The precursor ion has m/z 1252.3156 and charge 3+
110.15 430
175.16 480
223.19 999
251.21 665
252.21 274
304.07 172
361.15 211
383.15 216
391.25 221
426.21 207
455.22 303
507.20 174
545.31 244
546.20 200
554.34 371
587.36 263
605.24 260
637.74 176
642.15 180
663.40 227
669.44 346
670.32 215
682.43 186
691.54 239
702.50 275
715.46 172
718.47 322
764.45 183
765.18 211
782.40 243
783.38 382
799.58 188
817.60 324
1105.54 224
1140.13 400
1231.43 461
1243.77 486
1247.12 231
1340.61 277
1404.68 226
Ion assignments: 223.19 -> a2, 251.21 -> b2, 175.16 -> y1, 110.15 -> H immonium, 554.34 -> b5, 669.44 -> b6, 455.22 -> b4, 545.31 -> y4, 782.40 -> b7, 1247.12 -> y22 2+, 1404.68 -> y12, 1105.54 -> b10, 304.07 -> y2
Best match: HIGM(ox)VDLPLLSAPSLQQQLVGHPSANM(ox)TLEQLER
Confidence in the match: 90%
Mods: oxidation on M4 and oxidation on M27
Monoisotopic mass: 3753.9182 Da
Matched intensity: 42%
Cleavages seen: 11 of 33

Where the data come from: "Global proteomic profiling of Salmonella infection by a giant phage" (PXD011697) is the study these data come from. Sample species: Salmonella phage SPN3US. Experimental condition: material: cells; medium: M9CA medium with glucose. Peptides were produced with trypsin as the protease. Acquisition was done on Orbitrap Fusion Lumos. Expect fragment mass errors of up to 0.5 m/z.